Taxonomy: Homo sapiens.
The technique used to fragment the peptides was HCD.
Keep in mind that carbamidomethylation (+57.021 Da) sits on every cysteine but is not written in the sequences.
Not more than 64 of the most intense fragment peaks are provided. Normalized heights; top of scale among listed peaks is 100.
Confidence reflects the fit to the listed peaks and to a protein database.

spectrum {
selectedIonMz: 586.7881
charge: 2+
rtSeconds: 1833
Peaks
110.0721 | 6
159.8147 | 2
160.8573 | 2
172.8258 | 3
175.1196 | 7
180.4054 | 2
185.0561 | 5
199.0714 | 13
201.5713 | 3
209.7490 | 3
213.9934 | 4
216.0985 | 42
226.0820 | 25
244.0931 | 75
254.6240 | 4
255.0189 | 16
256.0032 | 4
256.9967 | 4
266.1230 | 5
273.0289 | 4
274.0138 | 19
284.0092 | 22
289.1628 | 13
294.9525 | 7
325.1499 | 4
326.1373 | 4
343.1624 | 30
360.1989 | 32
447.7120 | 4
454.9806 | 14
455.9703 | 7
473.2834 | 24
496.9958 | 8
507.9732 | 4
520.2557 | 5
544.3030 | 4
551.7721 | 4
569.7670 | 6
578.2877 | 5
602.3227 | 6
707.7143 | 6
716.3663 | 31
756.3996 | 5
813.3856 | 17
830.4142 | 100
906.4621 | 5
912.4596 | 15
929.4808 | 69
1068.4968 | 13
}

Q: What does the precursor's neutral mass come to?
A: It is 1171.562 Da, since (m/z − 1.00728) × 2 gives that value.

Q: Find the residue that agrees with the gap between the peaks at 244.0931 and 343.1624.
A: gap=99.0693; residue=valine (V); residue mass=99.0684

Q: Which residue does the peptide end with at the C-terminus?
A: Arginine, symbol R.

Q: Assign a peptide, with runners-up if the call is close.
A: NEVNNELANR (prob. 99%)

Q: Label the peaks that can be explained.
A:
- y1, 175.1196
- a2, 216.0985
- b2-H2O, 226.0820
- b2, 244.0931
- y2, 289.1628
- b3-H2O, 325.1499
- b3-NH3, 326.1373
- b3, 343.1624
- y3, 360.1989
- y4, 473.2834
- y5, 602.3227
- y6, 716.3663
- b7, 813.3856
- y7, 830.4142
- y8-NH3, 912.4596
- y8, 929.4808